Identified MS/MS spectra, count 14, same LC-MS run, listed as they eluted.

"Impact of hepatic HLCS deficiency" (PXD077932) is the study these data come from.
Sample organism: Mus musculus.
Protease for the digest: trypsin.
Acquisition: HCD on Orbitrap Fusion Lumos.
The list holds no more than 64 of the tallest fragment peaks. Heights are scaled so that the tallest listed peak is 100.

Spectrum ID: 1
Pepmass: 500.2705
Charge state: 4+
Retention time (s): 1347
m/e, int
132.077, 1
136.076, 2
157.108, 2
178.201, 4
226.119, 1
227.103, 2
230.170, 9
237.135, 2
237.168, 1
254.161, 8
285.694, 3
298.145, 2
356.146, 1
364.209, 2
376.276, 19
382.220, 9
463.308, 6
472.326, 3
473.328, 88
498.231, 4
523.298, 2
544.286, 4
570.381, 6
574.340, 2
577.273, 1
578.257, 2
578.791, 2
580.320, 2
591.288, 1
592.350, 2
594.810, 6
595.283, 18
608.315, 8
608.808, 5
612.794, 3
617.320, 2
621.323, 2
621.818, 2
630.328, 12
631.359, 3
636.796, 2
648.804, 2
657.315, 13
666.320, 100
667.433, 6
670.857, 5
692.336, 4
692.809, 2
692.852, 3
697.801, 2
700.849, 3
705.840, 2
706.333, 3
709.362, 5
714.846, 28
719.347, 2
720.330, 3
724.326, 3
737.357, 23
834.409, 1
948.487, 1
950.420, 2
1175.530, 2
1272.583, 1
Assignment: RPQPEEPPREDPPPK[TMT6plex]
Confidence: 0.99
Theoretical neutral mass: 1997.0533 Da
Peak identities:
666.320,b11++
473.328,y2
714.846,b12++
737.357,b6
376.276,y1
595.283,int. PPRED
657.315,b11-H2O++
230.170,tag ion
382.220,b3
608.315,b5
254.161,b2
667.433,y4
570.381,y3
709.362,a6
608.808,b10++
692.336,int. PPREDP
498.231,int. PRED
544.286,b9++
631.359,y9++
706.333,b12-NH3++
285.694,y3++
720.330,b6-NH3
364.209,b3-H2O
580.320,a5
227.103,int. PE
719.347,b6-H2O
705.840,b12-H2O++
237.135,b2-NH3
834.409,b7
591.288,b5-NH3
356.146,int. PEE
237.168,y2++
226.119,int. PQ

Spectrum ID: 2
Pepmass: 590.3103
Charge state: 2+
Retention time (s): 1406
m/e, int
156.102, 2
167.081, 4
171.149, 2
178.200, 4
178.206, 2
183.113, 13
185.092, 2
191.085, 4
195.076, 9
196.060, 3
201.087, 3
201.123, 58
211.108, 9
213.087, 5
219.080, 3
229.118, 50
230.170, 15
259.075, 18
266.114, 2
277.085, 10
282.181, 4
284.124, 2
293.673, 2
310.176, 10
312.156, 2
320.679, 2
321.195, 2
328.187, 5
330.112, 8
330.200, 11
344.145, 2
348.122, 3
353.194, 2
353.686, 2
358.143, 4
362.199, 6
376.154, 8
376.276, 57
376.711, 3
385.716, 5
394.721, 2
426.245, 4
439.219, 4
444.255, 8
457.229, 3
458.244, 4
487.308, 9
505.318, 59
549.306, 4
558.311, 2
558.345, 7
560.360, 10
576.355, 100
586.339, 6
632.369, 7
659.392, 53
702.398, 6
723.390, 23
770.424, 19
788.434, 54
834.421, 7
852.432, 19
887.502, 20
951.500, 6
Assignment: EVVEM[Oxidation]AEK[TMT6plex]
Confidence: 0.99
Theoretical neutral mass: 1178.6056 Da
Peak identities:
576.355,y3
505.318,y2
201.123,a2
376.276,y1
788.434,y5-CH4SO
659.392,y4-CH4SO
229.118,b2
723.390,y4
887.502,y6-CH4SO
852.432,y5
259.075,int. EM[Oxidation]-H2O
230.170,tag ion
330.200,y4-CH4SO++
277.085,int. EM[Oxidation]
310.176,b3-H2O
487.308,y2-H2O
211.108,b2-H2O
376.154,int. VEM[Oxidation]
330.112,int. EM[Oxidation]A-H2O
558.345,y3-H2O
834.421,y5-H2O
951.500,y6
362.199,y4++
328.187,b3
439.219,b4-H2O
358.143,int. VEM[Oxidation]-H2O
191.085,int. M[Oxidation]A-CO
219.080,int. M[Oxidation]A
348.122,int. EM[Oxidation]A
457.229,b4
201.087,int. AE
558.311,precursor-CH4SO++
353.686,y4-NH3++
353.194,y4-H2O++

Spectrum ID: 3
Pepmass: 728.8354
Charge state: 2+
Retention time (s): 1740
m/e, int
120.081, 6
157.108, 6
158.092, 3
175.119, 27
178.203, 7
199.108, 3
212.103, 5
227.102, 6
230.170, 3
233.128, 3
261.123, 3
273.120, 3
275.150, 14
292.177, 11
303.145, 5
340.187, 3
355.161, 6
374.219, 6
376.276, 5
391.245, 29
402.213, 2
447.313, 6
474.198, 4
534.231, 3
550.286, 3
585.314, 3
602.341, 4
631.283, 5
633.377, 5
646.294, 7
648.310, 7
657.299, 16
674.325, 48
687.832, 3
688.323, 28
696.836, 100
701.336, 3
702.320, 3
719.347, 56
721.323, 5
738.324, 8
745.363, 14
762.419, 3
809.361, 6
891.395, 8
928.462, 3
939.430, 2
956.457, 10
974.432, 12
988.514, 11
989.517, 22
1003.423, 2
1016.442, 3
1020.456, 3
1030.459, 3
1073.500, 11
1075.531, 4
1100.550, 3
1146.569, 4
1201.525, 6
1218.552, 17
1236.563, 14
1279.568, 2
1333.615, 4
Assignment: RYVM[Oxidation]GDAPNFDR
Confidence: 0.85
Other candidates: something else (0.15)
Theoretical neutral mass: 1455.6565 Da
Peak identities:
696.836,precursor-CH4SO++
719.347,y6
674.325,b6-CH4SO
391.245,a3
175.119,y1
1218.552,b11-CH4SO
1236.563,y11-CH4SO
745.363,b7-CH4SO
974.432,y9-CH4SO
292.177,a2
1073.500,y10-CH4SO
956.457,b9-CH4SO
738.324,b6
891.395,y8
648.310,y5
809.361,b7
120.081,imm F
157.108,y1-H2O
631.283,y5-NH3
303.145,b2-NH3
474.198,int. PNFD
158.092,y1-NH3
702.320,y6-NH3
534.231,y4-NH3
1020.456,b9
273.120,y2-NH3
701.336,y6-H2O
402.213,b3-NH3
1003.423,b9-NH3

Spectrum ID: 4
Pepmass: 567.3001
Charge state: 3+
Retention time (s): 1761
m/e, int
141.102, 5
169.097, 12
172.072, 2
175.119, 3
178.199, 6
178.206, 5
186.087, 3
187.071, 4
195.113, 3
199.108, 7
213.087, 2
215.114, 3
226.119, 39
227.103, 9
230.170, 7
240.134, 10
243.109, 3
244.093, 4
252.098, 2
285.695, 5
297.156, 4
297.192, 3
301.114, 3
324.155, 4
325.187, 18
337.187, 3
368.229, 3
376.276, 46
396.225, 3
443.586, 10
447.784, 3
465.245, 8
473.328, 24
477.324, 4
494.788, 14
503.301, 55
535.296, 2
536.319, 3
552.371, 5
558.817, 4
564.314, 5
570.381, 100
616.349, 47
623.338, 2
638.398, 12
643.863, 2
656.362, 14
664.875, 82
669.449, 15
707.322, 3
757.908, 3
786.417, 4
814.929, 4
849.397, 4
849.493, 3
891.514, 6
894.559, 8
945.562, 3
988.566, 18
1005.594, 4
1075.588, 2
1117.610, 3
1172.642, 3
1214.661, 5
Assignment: AGGGEPPEPGGRPVLGPR
Confidence: 0.99
Theoretical neutral mass: 1698.8802 Da
Peak identities:
664.875,y13++
503.301,y10++
616.349,y12++
988.566,y10-NH3
494.788,y10-NH3++
656.362,y13-NH3++
638.398,y6
227.103,int. EP
199.108,int. EP-CO
891.514,y9-NH3
1214.661,y12-NH3
187.071,int. GE
244.093,int. GGE
1005.594,y10
814.929,y17++
324.155,int. EPP
786.417,y16++
558.817,y11-H2O++
243.109,b4
215.114,a4
757.908,y15++
175.119,y1
195.113,int. PP
1117.610,y11-NH3
186.087,b3
301.114,int. GGGE
172.072,int. GGG

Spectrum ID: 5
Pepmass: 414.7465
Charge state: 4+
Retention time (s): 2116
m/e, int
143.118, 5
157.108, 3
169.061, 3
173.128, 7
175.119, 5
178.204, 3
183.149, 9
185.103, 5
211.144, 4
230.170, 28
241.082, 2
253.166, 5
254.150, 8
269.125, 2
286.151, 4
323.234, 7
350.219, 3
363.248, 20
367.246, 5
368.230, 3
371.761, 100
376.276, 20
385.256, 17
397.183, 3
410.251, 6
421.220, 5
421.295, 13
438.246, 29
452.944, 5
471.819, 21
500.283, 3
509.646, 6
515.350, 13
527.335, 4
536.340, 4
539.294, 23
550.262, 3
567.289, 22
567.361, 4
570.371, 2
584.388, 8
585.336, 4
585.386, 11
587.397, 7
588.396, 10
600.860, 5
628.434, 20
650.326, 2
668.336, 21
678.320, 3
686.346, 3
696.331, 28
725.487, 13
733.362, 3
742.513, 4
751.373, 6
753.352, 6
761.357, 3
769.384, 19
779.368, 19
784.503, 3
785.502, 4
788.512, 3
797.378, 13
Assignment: EGIREETVPLRK[TMT6plex]
Confidence: 0.99
Theoretical neutral mass: 1654.9569 Da
Peak identities:
371.761,y4++
438.246,b4-H2O
696.331,b6-H2O
230.170,tag ion
567.289,b5-H2O
471.819,y6++
628.434,y3-NH3
363.248,y4-NH3++
376.276,y1
797.378,b7-H2O
515.350,y2-NH3
725.487,y4-NH3
421.295,y5++
183.149,int. PL-CO
323.234,y3++
509.646,y11+++
600.860,y8++
367.246,int. PLR
452.944,y9+++
536.340,y7++
742.513,y4
527.335,y7-H2O++
211.144,int. PL
286.151,int. RE
169.061,b2-H2O
368.230,y10++++

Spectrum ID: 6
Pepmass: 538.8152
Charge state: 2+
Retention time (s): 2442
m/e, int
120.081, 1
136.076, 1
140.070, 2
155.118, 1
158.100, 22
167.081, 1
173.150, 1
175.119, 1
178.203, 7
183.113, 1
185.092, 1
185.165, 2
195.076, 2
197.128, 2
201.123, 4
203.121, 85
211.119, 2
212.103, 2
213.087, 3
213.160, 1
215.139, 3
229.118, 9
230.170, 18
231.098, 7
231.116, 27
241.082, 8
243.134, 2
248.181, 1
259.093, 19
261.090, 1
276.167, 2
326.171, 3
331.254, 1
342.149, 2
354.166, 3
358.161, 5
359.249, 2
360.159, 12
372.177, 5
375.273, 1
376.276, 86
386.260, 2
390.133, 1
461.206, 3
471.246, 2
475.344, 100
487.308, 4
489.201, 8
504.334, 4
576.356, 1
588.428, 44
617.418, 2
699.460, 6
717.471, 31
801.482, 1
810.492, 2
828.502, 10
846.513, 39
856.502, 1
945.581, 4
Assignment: MVEEIVK[TMT6plex]
Confidence: 0.99
Theoretical neutral mass: 1075.6150 Da
Peak identities:
475.344,y2
376.276,y1
203.121,a2
588.428,y3
846.513,y5
717.471,y4
231.116,b2
259.093,int. EE
230.170,tag ion
360.159,b3
828.502,y5-H2O
229.118,int. VE
241.082,int. EE-H2O
489.201,b4
231.098,int. EE-CO
699.460,y4-H2O
358.161,int. VEE
372.177,int. EEI
201.123,int. VE-CO
945.581,y6
354.166,int. EEI-H2O
215.139,int. EI-CO
461.206,a4
185.165,int. IV-CO
359.249,y1-NH3
243.134,int. EI
342.149,b3-H2O
471.246,int. VEEI
213.160,int. IV

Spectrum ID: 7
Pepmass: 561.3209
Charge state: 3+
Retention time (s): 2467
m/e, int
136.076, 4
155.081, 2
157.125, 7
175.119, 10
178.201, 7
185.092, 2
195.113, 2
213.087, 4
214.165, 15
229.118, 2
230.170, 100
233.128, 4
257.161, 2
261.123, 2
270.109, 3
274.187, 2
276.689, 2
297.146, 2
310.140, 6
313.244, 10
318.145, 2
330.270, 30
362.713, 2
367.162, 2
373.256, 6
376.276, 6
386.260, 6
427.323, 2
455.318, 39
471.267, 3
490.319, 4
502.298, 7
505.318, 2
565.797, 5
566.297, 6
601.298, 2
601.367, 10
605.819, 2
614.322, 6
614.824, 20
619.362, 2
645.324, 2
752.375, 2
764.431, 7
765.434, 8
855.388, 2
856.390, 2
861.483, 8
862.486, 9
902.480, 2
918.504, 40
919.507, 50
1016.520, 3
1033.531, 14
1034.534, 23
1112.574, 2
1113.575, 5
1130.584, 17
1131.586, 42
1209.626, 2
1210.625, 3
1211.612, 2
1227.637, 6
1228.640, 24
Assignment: K[TMT6plex]PPPDGPYVEVVR
Confidence: 0.98
Theoretical neutral mass: 1680.9402 Da
Peak identities:
230.170,tag ion
918.504,y8
455.318,b2
330.270,a1
1130.584,y10
1033.531,y9
175.119,y1
601.367,y5
862.486,y7 isotope
861.483,y7
502.298,y4
764.431,y6
373.256,y3
1227.637,y11
614.322,y11++
310.140,int. PPD
566.297,y10++ isotope
565.797,y10++
136.076,imm Y
270.109,int. PDG
318.145,int. GPY
274.187,y2
367.162,int. PPDG
276.689,b3++
257.161,y2-NH3
1112.574,y10-H2O
427.323,a2
1209.626,y11-H2O

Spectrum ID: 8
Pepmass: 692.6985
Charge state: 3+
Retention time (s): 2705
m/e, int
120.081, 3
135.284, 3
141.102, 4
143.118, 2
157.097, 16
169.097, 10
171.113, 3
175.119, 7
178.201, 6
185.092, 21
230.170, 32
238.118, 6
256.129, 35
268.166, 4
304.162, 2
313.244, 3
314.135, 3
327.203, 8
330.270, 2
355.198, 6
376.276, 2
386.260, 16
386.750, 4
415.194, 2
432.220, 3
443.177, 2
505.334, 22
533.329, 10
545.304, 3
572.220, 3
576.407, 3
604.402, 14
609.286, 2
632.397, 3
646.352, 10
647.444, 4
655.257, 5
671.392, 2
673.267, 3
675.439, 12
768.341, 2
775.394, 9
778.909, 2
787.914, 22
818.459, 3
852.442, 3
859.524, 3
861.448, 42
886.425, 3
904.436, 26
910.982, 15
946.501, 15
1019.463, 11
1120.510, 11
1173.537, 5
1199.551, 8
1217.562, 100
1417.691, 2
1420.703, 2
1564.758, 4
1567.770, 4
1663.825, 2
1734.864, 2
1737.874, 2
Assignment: SPAVFK[TMT6plex]PTDEETIQER
Confidence: 0.99
Theoretical neutral mass: 2075.0738 Da
Peak identities:
1217.562,y10
861.448,y12++
256.129,b3
230.170,tag ion
904.436,y7
787.914,y11++
505.334,int. FK[TMT6plex]
185.092,b2
157.097,a2
946.501,y14++
910.982,y13++
604.402,int. VFK[TMT6plex]
675.439,int. AVFK[TMT6plex]
1120.510,y9
1019.463,y8
169.097,int. PA
646.352,y5
775.394,y6
1199.551,y10-H2O
327.203,a4
175.119,y1
238.118,b3-H2O
355.198,b4
268.166,int. PAV
141.102,int. PA-CO
859.524,b6
886.425,y7-H2O
673.267,int. PTDEET
314.135,int. PTD
545.304,y4
572.220,int. PTDEE
852.442,y12-H2O++
120.081,imm F
432.220,y3
171.113,int. AV
143.118,int. AV-CO
671.392,int. K[TMT6plex]PTD
443.177,int. PTDE
415.194,y3-NH3
778.909,y11-H2O++
609.286,y10++
304.162,y2

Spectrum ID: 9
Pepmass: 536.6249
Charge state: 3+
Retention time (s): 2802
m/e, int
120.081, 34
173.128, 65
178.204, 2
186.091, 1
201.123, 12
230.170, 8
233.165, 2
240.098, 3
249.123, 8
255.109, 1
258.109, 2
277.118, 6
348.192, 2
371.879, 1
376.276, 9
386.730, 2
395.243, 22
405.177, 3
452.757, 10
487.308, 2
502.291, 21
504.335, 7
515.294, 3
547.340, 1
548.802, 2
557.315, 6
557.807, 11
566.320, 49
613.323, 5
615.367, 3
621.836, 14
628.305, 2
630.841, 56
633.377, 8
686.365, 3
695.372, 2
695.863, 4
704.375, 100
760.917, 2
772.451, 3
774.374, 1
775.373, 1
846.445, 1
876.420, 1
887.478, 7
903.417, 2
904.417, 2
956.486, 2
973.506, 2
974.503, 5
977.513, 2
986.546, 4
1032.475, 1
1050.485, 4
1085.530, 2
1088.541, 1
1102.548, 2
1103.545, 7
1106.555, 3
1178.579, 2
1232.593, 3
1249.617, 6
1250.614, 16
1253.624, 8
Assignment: SLFEQVDREQK[TMT6plex]
Confidence: 0.99
Theoretical neutral mass: 1606.8518 Da
Peak identities:
173.128,a2
630.841,y8++
566.320,y7++
120.081,imm F
395.243,y4++
502.291,y6++
621.836,y8-H2O++
201.123,b2
557.807,y7-NH3++
452.757,y5++
376.276,y1
249.123,int. FE-CO
230.170,tag ion
633.377,y3
504.335,y2
887.478,y5-NH3
557.315,y7-H2O++
277.118,int. FE
695.863,y9-NH3++
986.546,y6-NH3
405.177,int. FEQ
772.451,y4-NH3
615.367,y3-H2O
240.098,int. EQ-H2O
1232.593,b10
487.308,y2-NH3
258.109,int. EQ
386.730,y4-NH3++
348.192,b3
760.917,y10++
695.372,y9-H2O++

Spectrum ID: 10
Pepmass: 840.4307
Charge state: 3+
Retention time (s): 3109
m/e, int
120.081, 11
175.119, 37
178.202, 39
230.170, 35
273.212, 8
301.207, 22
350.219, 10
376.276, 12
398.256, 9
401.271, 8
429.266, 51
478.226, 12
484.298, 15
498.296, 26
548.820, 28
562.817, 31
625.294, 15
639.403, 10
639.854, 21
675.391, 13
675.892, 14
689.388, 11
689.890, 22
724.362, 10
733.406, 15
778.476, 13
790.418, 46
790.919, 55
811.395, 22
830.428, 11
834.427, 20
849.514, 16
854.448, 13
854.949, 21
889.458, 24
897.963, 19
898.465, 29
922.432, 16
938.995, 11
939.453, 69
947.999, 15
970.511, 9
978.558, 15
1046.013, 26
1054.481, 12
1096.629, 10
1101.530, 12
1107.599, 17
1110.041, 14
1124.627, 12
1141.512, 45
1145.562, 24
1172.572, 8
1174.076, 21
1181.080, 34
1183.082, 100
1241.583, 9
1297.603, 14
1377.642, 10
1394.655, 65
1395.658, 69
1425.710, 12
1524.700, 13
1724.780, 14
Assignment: [TMT6plex]-AQPLRAEEPGVSDQSVFSSER picked at isotope +1
Confidence: 0.99
Theoretical neutral mass: 2517.2662 Da
Peak identities:
1395.658,y13 isotope
939.453,y8
1394.655,y13
790.919,b13++ isotope
429.266,b2
790.418,b13++
1141.512,y10
175.119,y1
230.170,tag ion
562.817,b8++
898.465,b15++ isotope
498.296,b7++
889.458,b15-NH3++
811.395,y7
689.890,b11++ isotope
301.207,b1
639.854,b10++
854.949,b14++ isotope
834.427,precursor-NH3+++
897.963,b15++
1107.599,b8-NH3
922.432,y8-NH3
849.514,b6-NH3
978.558,b7-NH3
625.294,y5
1297.603,y12
778.476,b5-NH3
854.448,b14++
1124.627,b8
1054.481,y9
478.226,y4
689.388,b11++
120.081,imm F
639.403,b4
1096.629,a8
724.362,y6
398.256,b5++
401.271,a2
273.212,a1

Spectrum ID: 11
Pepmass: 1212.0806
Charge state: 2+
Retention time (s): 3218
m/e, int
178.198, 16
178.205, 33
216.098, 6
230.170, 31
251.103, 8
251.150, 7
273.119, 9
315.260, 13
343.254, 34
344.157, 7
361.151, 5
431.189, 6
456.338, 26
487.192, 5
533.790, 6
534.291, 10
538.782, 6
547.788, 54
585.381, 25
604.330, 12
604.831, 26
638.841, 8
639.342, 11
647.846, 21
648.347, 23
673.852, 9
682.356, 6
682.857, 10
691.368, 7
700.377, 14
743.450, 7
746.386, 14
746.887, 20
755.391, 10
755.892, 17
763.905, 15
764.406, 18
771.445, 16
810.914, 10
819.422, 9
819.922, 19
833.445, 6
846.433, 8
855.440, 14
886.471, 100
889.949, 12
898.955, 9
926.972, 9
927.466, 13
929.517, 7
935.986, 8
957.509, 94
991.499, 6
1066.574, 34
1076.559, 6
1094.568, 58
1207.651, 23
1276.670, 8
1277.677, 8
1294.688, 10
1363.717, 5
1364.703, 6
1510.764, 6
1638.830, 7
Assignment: [TMT6plex]-LLEGEDAHLSSQQASGQSYSS
Confidence: 0.99
Theoretical neutral mass: 2422.1451 Da
Cleavage: one end was not made by the enzyme
Peak identities:
886.471,b6
957.509,b7
1094.568,b8
343.254,b1
1066.574,a8
230.170,tag ion
456.338,b2
585.381,b3
1207.651,b9
648.347,b10++ isotope
647.846,b10++
746.887,b12-H2O++ isotope
755.892,b12++ isotope
771.445,b5
746.386,b12-H2O++
315.260,a1
927.466,b16++ isotope
889.949,b15-NH3++
639.342,b10-H2O++ isotope
682.857,b11-H2O++ isotope
755.391,b12++
810.914,b13-NH3++
1294.688,b10
819.422,b13++
926.972,b16++
273.119,int. SGQ
1277.677,b10-H2O isotope
846.433,b14-NH3++
1276.670,b10-H2O
251.103,int. SY
638.841,b10-H2O++
929.517,a7
251.150,int. HL
691.368,b11++
344.157,int. SQQ
743.450,a5
682.356,b11-H2O++
431.189,int. SSQQ
1076.559,b8-H2O
216.098,int. SQ
1363.717,b11-H2O

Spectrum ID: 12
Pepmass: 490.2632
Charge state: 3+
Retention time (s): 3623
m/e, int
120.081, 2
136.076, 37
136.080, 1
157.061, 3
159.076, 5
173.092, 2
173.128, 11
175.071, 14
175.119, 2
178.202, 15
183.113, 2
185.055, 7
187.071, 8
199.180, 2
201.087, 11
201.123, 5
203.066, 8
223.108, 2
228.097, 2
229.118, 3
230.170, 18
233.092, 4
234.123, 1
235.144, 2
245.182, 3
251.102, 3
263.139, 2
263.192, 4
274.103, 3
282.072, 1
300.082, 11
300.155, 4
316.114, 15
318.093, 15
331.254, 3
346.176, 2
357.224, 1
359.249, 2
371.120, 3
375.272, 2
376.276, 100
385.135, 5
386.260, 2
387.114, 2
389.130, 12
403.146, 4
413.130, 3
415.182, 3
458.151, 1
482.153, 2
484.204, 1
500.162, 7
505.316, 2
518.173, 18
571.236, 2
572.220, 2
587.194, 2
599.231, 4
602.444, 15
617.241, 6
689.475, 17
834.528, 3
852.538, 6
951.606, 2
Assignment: DSDAEVYSIIK[TMT6plex]
Confidence: 0.99
Theoretical neutral mass: 1467.7660 Da
Peak identities:
376.276,y1
136.076,imm Y
230.170,tag ion
518.173,b5
689.475,y4
602.444,y3
316.114,int. DAE
318.093,b3
175.071,a2
389.130,b4
201.087,int. AE
173.128,int. SI-CO
300.082,b3-H2O
203.066,b2
187.071,int. DA
500.162,b5-H2O
185.055,b2-H2O
852.538,y5
617.241,b6
201.123,int. SI
159.076,int. DA-CO
599.231,b6-H2O
233.092,int. YS-H2O
403.146,int. SDAE
300.155,int. AEV
229.118,int. EV
834.528,y5-H2O
274.103,int. SDA
371.120,b4-H2O
251.102,int. YS
415.182,int. DAEV
245.182,y2++
263.139,int. VY
235.144,int. VY-CO
223.108,int. YS-CO
359.249,y1-NH3
183.113,int. SI-H2O
173.092,int. AE-CO
951.606,y6

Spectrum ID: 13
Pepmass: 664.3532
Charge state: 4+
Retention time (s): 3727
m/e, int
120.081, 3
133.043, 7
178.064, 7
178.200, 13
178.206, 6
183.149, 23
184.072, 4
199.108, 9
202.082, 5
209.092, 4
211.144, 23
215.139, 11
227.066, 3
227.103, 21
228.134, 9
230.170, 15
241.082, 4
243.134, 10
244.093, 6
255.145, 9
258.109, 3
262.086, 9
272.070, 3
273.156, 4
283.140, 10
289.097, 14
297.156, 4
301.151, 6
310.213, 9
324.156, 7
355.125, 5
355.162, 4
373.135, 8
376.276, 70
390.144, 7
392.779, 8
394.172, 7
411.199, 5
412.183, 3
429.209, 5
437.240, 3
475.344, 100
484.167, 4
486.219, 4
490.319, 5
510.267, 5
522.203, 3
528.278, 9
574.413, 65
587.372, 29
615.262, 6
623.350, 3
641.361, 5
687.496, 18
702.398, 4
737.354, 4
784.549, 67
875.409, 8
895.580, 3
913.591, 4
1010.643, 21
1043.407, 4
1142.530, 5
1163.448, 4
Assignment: GGSVQVLEDQELTC[Carbamidomethyl]QPEPLVVK[TMT6plex]
Confidence: 0.99
Theoretical neutral mass: 2653.3836 Da
Peak identities:
475.344,y2
376.276,y1
784.549,y5
574.413,y3
211.144,int. PL
183.149,int. PL-CO
1010.643,y7
227.103,int. PE
687.496,y4
230.170,tag ion
289.097,int. C[Carbamidomethyl]Q
215.139,int. LT
283.140,b4-H2O
243.134,int. LE
228.134,int. VQ
310.213,int. PLV
199.108,int. PE-CO
528.278,b6
262.086,int. TC[Carbamidomethyl]
392.779,y5++
373.135,int. EDQ
324.156,int. PEP
390.144,int. TC[Carbamidomethyl]Q
133.043,imm C(cam)
244.093,int. DQ
301.151,b4
202.082,b3
411.199,b5-H2O
429.209,b5
510.267,b6-H2O
355.125,int. EDQ-H2O
641.361,b7
1142.530,b11
486.219,int. LEDQ
273.156,a4
184.072,b3-H2O
913.591,y6
209.092,int. PE-H2O
355.162,int. QPE
412.183,b5-NH3
258.109,int. QE
437.240,int. PEPL
895.580,y6-H2O
623.350,b7-H2O

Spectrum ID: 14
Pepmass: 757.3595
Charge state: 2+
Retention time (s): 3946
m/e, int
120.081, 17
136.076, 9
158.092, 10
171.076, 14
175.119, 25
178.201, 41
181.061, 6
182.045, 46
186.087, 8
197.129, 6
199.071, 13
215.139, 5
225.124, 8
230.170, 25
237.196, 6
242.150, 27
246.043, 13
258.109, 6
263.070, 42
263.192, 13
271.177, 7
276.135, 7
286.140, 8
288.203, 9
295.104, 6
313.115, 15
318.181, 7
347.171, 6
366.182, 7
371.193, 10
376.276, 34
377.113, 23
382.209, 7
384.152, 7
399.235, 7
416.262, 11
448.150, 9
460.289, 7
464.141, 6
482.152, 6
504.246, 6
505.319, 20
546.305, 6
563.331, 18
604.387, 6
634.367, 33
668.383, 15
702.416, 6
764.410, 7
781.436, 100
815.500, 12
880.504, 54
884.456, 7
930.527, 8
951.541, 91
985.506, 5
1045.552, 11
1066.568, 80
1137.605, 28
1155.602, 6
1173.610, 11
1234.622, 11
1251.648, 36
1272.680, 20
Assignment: DM[Oxidation]NADAVFAFQLR
Confidence: 0.99
Theoretical neutral mass: 1512.7031 Da
Peak identities:
781.436,y6
951.541,y8
1066.568,y9
880.504,y7
263.070,b2
1251.648,y11
634.367,y5
1137.605,y10
242.150,int. QL
175.119,y1
377.113,b3
563.331,y4
120.081,imm F
313.115,b3-CH4SO
199.071,b2-CH4SO
416.262,y3
1234.622,y11-NH3
158.092,y1-NH3
448.150,b4
288.203,y2
186.087,int. NA
286.140,int. DAV
276.135,int. FQ
271.177,y2-NH3
764.410,y6-NH3
366.182,int. FAF
384.152,b4-CH4SO
399.235,y3-NH3
318.181,int. AVF
258.109,int. ADA
546.305,y4-NH3
347.171,int. AFQ